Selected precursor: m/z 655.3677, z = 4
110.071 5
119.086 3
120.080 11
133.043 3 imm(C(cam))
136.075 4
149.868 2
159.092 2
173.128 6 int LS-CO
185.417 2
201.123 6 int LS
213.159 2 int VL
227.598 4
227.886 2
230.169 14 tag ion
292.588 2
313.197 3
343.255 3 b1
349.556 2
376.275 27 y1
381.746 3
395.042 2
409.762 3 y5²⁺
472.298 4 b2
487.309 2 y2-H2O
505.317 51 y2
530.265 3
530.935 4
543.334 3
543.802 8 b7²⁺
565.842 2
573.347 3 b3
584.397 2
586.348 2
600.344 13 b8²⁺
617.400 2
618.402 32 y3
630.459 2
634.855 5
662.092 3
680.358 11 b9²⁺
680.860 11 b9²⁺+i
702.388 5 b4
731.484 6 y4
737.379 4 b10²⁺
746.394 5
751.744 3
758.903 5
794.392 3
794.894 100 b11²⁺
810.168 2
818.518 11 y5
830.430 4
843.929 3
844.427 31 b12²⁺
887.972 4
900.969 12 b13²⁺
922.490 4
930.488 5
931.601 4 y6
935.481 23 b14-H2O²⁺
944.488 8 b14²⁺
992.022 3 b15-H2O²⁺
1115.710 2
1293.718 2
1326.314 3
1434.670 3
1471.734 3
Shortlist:
* [TMT6plex]-IETELRDIC[Carbamidomethyl]NDVLSLLEK[TMT6plex]	almost certain
PTMs: a TMT 6/10/11-plex tag on the N-terminus, carbamidomethylation on C9 and a TMT 6/10/11-plex tag on K18; Formula: C108[13C]8H198N26[15N]2O37S; Monoisotopic mass: 2617.4402 Da; Mass error: +0.6 ppm; Explained intensity: 76%; Bond coverage: 15 of 17; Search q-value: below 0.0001; Protein: 14-3-3 protein zeta/delta (Ywhaz, P63101); Residues: 86-103; Taxon: Mus musculus; Measured neutral mass: 2617.442 Da; Order not fixed by the main ion series: L5-D7

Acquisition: The sample was taken from Mus musculus. Recorded for this sample: strain: C57BL/6N; sex: male and female mixed in TMT set. Digestion enzyme: trypsin. The measurements used Orbitrap Exploris 240 as the mass spectrometer and HCD for fragmentation.